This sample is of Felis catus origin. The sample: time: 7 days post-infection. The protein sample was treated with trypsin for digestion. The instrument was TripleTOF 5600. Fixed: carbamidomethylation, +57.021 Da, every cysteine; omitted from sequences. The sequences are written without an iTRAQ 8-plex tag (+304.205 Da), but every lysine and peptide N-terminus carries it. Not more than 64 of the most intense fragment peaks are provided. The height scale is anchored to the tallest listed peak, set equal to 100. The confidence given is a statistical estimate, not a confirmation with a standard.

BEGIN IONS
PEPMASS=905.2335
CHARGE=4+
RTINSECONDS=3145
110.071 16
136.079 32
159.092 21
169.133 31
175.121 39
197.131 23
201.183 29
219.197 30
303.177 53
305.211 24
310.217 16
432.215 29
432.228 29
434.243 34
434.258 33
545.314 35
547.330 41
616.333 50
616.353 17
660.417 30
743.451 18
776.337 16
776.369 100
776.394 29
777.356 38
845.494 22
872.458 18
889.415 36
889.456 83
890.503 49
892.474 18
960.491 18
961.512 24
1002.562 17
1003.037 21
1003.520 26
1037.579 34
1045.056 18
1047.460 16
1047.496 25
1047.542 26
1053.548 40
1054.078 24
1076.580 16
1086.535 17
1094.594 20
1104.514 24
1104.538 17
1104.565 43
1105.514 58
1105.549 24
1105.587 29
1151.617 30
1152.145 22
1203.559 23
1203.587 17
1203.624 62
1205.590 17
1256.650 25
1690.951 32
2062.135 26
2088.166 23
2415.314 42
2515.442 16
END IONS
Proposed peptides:
#1 ELLTEFGYKGEETPVIVGSALCALEQR - 99%
Mods: only the fixed ones | Calculated mass: 3616.9272 Da | Precursor mass error: -6.2 ppm | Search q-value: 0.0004 | Protein: Elongation factor Tu (TUFM, A0ABI7Z494) | Residues: 472-498 | Species: Felis catus | Precursor neutral mass: 3616.905 Da
Interpreted peaks:
- 175.121: y1
- 303.177: y2
- 305.211: cleaved tag
- 432.215: y3
- 434.258: b1
- 545.314: y4
- 547.330: b2
- 616.333: y5
- 660.417: b3
- 743.451: b4-H2O
- 776.369: y6
- 845.494: b9++
- 889.456: y7
- 890.503: b5
- 960.491: y8
- 1003.037: b12++
- 1037.579: b6
- 1045.056: b13-NH3++
- 1047.542: y9
- 1053.548: b13++
- 1076.580: b7-H2O
- 1086.535: y10-H2O
- 1094.594: b7
- 1104.538: y10
- 1151.617: b15++
- 1203.624: y11
- 2415.314: b16